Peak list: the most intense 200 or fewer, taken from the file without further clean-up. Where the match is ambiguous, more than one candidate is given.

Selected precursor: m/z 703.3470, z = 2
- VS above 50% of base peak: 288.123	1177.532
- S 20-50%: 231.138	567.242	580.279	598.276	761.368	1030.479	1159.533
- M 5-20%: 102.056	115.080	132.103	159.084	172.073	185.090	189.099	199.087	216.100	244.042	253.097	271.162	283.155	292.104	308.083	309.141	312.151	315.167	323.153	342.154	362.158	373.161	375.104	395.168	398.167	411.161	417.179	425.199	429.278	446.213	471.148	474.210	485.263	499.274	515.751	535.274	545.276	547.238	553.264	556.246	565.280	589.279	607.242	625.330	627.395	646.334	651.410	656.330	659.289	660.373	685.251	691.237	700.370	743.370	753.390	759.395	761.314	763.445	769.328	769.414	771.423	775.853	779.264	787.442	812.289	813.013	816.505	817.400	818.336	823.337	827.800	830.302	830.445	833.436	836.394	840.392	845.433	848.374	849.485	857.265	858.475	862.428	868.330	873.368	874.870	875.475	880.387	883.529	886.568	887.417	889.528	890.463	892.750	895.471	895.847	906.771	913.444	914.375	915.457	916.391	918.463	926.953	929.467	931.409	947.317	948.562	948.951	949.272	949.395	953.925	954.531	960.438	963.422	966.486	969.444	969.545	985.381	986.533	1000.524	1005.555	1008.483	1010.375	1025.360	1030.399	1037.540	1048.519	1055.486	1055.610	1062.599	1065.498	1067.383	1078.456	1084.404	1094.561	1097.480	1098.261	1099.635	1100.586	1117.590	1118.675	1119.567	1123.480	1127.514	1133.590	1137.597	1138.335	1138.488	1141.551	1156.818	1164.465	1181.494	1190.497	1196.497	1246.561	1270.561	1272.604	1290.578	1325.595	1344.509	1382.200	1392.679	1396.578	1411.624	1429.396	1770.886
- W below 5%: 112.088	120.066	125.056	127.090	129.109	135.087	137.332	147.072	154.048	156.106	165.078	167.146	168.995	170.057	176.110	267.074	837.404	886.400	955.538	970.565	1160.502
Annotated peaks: 1008.483 y9; 398.167 b4; 598.276 b6 +TV; 761.368 b7 +Y; 848.374 b8 +S; 949.395 b9 +T; 1048.519 b10 +V; 1177.532 b11 +E; 1290.578 b12 +I; 580.279 b6-H2O; 931.409 b9-H2O; 1030.479 b10-H2O; 1159.533 b11-H2O; 1160.502 b11-NH3; 1272.604 b12-H2O; 185.090 a2; 315.167 internal-NTV; 102.056 imm. E
Putative peptide: DPANTVYSTVEIP
Assignment confidence: 0.95
Chemical formula: C62H96N14O23; Matched intensity: 19%; Bonds covered: 8 of 12; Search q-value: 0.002; Organism: Homo sapiens; Measured neutral mass: 1404.679 Da; Order not shown by the fragments: D1-N4, T5-V6

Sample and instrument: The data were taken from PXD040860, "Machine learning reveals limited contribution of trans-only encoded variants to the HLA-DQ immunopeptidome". Derived from Homo sapiens. Sample conditions: run type: fraction series; strain: IHW09093; material: HLA-homozygous B lymphoblastoid cells; medium: RPMI with 15% fetal bovine serum and sodium pyruvate; extract: HLA-DQ-bound peptides (SPVL3 antibody affinity eluate); fraction: RP-HPLC fraction 22. The peptides were analyzed without enzymatic digestion. Spectra from TripleTOF 5600.